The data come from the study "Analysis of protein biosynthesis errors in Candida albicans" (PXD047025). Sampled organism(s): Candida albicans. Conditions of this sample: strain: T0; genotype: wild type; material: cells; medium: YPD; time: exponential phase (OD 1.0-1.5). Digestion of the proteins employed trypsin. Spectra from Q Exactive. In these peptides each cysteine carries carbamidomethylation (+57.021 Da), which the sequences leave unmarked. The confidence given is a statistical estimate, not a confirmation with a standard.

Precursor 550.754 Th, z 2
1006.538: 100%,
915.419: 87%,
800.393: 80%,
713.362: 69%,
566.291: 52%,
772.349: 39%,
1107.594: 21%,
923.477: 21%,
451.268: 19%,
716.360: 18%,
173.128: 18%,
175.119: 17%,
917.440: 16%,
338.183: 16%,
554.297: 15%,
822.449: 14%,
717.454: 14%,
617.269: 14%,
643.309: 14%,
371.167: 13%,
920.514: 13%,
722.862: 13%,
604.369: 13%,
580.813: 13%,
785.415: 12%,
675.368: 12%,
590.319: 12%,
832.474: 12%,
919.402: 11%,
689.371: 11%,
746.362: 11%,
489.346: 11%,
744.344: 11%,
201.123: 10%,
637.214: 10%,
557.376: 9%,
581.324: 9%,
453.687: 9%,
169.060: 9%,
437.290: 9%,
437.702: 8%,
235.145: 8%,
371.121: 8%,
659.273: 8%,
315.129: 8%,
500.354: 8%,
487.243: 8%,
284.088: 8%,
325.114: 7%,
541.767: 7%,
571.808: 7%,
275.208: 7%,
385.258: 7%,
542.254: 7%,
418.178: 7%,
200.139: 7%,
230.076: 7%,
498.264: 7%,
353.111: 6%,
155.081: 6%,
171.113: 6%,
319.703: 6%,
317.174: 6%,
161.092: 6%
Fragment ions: y1 +R = 175.12; y2 +Y = 338.18; y3 +I = 451.27; y4 +D = 566.29; y5 +F = 713.36; y6 +S = 800.39; y7 +D = 915.42; b2-NH3 = 169.06; b3-NH3 = 284.09; b4-NH3 = 371.12
Candidates: {"ANDSFDIYR": "99%"}
Modifications: none
Molecular formula: C48H69N13O17
Theoretical neutral mass: 1099.4934 Da
Explained intensity: 35%
Protein match: F-actin-capping protein subunit beta (CAALFM_C401950WA, Q5AMP9)
Residues: 106-114
Protein's organism: Candida albicans
Precursor neutral mass: 1099.493 Da
Order not fixed by the main ion series: A1-N2
Likely also present: LKGDNDEFVATSSDLDTIKK, charge 4, m/z 549.78; its peaks: y2 = 275.21; y5 = 604.37; b6 = 643.31; y6 = 717.45; b7 = 772.35; y7 = 832.47; y9 = 1006.54; y10 = 1107.59